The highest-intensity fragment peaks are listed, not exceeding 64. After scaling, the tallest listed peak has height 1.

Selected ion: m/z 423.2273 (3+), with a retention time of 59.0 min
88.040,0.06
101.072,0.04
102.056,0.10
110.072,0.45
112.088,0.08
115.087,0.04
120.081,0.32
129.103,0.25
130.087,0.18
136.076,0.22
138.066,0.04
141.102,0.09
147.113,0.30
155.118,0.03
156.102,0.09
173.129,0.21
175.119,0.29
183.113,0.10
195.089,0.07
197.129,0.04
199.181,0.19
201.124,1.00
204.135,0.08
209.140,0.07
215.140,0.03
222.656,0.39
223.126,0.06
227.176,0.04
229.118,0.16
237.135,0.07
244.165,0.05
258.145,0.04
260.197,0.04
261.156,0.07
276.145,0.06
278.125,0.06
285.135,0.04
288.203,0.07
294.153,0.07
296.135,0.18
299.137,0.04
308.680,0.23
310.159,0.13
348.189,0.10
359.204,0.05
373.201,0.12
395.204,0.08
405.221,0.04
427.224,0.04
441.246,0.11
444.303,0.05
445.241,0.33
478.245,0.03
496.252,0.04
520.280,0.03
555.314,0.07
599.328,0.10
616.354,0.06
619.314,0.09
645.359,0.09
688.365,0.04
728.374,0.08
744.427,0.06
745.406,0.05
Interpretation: DISAHVTVPSGGK
Chance of being right: 99%
Formula: C54H90N16O19
Cleavages seen: 9 of 12
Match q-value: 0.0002
Source protein: Calponin-homology (CH) domain-containing protein (fln-2, D0VWL6)
Stretches of unproven order: D1-I2, S3-A4, T7-V8
What each peak is: 88.040 a1; 110.072 immonium H; 129.103 y1-H2O; 130.087 y1-NH3; 147.113 y1; 197.129 int VP; 201.124 a2; 204.135 y2; 209.140 int HV-CO; 223.126 y5++; 229.118 b2; 237.135 int HV; 261.156 y3; 278.125 int SAH-H2O; 296.135 int SAH; 299.137 int PSGG; 348.189 y4; 395.204 int SAHV; 441.246 y9++; 445.241 y5; 520.280 y11++; 645.359 y7; 744.427 y8

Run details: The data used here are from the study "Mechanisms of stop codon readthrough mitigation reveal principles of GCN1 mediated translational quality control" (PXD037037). The study covers Caenorhabditis elegans and Homo sapiens. Proteins were subjected to digestion with trypsin. Precursors were fragmented using HCD; instrument: Q Exactive HF.